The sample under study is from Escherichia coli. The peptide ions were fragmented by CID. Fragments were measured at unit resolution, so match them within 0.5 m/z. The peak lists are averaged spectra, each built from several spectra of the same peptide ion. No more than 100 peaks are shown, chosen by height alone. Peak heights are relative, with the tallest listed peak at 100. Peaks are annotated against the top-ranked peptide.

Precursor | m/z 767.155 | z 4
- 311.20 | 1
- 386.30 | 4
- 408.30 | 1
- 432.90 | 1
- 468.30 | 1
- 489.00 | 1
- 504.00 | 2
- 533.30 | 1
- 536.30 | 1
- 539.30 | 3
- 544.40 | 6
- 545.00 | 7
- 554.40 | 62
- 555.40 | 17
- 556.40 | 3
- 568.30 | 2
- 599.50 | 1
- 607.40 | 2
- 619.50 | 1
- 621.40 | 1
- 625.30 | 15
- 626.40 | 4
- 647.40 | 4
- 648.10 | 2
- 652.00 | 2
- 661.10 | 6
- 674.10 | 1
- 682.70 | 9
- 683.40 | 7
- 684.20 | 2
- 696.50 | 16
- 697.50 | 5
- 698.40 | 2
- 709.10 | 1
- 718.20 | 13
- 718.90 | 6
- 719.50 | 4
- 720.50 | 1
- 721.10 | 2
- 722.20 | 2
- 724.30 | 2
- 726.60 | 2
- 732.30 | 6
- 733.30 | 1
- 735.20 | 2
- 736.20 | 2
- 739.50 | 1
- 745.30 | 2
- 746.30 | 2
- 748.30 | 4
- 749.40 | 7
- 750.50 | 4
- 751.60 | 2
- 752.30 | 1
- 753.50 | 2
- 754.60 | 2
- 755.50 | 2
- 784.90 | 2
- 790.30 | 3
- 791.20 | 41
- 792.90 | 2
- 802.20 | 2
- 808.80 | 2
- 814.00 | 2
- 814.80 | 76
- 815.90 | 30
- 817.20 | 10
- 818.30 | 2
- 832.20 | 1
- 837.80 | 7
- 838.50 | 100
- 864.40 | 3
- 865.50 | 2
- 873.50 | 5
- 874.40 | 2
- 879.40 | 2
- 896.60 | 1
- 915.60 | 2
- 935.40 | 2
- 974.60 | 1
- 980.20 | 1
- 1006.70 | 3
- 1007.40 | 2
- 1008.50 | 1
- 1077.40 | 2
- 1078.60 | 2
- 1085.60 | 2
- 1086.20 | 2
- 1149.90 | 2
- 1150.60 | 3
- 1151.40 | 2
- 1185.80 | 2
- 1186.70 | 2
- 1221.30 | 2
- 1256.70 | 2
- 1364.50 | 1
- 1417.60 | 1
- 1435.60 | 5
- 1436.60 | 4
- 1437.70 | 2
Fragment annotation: 554.40 is y(6), 555.40 is y(6) isotope, 696.50 is y(8), 625.30 is y(7), 682.70 is b(13)^2, 749.40 is y(9)-H2O, 732.30 is b(7), 661.10 is y(14)^2, 1435.60 is b(14), 873.50 is b(18)^2, 697.50 is y(8) isotope, 386.30 is y(4), 626.40 is y(7) isotope, 1436.60 is b(14) isotope, 864.40 is b(18)-H2O^2, 607.40 is y(7)-H2O, 1256.70 is b(26)^2, 733.30 is b(7) isotope
First choice: TGSLIM(+15.99)IFEVEGAAPAAAPAKQEAAAPAPAAK, 0.99
Theoretical neutral mass: 3064.5903 Da; Share of listed intensity explained: 29%; Source protein: Dihydrolipoyllysine-residue acetyltransferase component of pyruvate dehydrogenase complex (aceF, P06959)